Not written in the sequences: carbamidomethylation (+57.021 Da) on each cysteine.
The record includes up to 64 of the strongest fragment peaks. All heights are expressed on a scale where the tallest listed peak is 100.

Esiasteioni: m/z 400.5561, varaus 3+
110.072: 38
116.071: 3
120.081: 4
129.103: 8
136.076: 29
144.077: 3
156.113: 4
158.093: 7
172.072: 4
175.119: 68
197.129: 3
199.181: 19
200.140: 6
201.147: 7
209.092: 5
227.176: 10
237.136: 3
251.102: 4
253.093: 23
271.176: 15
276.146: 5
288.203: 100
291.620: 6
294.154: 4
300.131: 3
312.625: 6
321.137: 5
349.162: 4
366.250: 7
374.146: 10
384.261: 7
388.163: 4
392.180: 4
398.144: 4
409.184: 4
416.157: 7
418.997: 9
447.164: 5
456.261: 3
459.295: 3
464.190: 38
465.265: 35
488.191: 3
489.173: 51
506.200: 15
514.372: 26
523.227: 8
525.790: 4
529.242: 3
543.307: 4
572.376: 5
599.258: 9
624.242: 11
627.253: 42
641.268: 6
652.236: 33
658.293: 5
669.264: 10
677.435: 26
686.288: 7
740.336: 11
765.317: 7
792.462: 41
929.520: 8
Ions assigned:
| m/z | ion |
|---|---|
| 175.12 | y(1) |
| 288.20 | y(2) |
| 201.15 | y(3)^2+ |
| 514.37 | y(4) |
| 677.44 | y(5) |
| 792.46 | y(6) |
| 929.52 | y(7) |
| 465.27 | y(7)^2+ |
| 543.31 | y(9)^2+ |
| 172.07 | b(2) |
| 523.23 | b(5) |
| 686.29 | b(6) |
| 158.09 | y(1)-17 |
| 271.18 | y(2)-17 |
| 384.26 | y(3)-17 |
| 456.26 | y(7)-18^2+ |
| 506.20 | b(5)-17 |
| 669.26 | b(6)-17 |
| 144.08 | a(2) |
| 658.29 | a(6) |
| 199.18 | internal-LL-28 |
| 227.18 | internal-LL |
| 237.14 | internal-VH |
| 253.09 | internal-HD |
| 294.15 | internal-GVH |
| 392.18 | internal-DYL |
| 409.18 | internal-GVHD |
| 416.16 | internal-HDY |
| 529.24 | internal-HDYL |
| 110.07 | immonium H |
| 136.08 | immonium Y |
Proposed sequence: NGVHDYLLIR, 99%
Modified residues: none | Theoretical neutral mass: 1198.6459 Da | Precursor error: +0.5 ppm | Intensity explained: 62% | Cleavages seen: 9 of 9 | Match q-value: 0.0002 | From protein: Succinate dehydrogenase hydrophobic membrane anchor subunit (VC_2090, Q9KQB0) | Residues: 11-20 | Observed mass: 1198.646 Da | Order not fixed by the main ion series: none

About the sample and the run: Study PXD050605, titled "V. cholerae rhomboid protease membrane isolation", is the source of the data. The sample comes from Vibrio cholerae O1 biovar El Tor str. N16961. Membrane fractions of Vibrio cholerae wild type, a glpG deletion mutant and an rssP insertion mutant were compared by label-free proteomics. The aim was to find proteins that need the rhomboid proteases GlpG or RssP for membrane localization. The sample: strain: N16961; material: membrane fraction; fraction: gel band 10. Proteolysis was carried out with trypsin. Data acquired on Orbitrap Fusion Lumos.